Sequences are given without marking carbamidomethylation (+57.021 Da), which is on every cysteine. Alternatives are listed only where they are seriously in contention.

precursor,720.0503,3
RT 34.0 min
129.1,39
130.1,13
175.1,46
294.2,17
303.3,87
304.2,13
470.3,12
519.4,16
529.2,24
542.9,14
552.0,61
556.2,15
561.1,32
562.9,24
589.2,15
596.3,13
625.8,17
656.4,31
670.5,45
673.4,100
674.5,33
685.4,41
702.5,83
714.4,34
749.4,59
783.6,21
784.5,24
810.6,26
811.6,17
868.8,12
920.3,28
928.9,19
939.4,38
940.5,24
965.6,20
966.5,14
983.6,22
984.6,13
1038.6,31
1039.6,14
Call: QRGITINISHVEYQTDKR
Probability: 0.99
Modified residues: none
Elemental formula: C92H152N30O30
Calculated mass: 2157.1291 Da
Mass error: +0.0 ppm
Share of listed intensity explained: 44%
Bonds covered: 8 of 17
Source protein: Elongation factor Tu (tuf, A0QS98)
Taxon: Mycolicibacterium smegmatis
Observed mass: 2157.129 Da
Order not shown by the fragments: Q1-N7, I8-S9, Y13-Q14, T15-D16
Assignments:
  175.1 y(1)
  303.3 y(2)
  470.3 y(7)++
  519.4 y(4)
  552.0 b(10)-H2O++
  561.1 b(10)++
  714.4 parent-H2O+++
  783.6 b(7)
  810.6 y(6)
  811.6 y(6) 13C
  939.4 y(7)
  940.5 y(7) 13C
  965.6 b(9)-H2O
  966.5 b(9)-H2O 13C
  983.6 b(9)
  984.6 b(9) 13C
  1038.6 y(8)
  1039.6 y(8) 13C

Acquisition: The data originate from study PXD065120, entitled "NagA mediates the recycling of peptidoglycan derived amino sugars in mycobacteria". Biological source: Mycolicibacterium smegmatis. Recorded for this sample: material: whole cells; medium: Middlebrook 7H9; time: mid-exponential phase (OD600 0.8); genotype: wild type. Digestion of the proteins employed trypsin. Note that the instrument was Orbitrap Fusion. Fragment masses are of low resolution, good to about 0.5 m/z.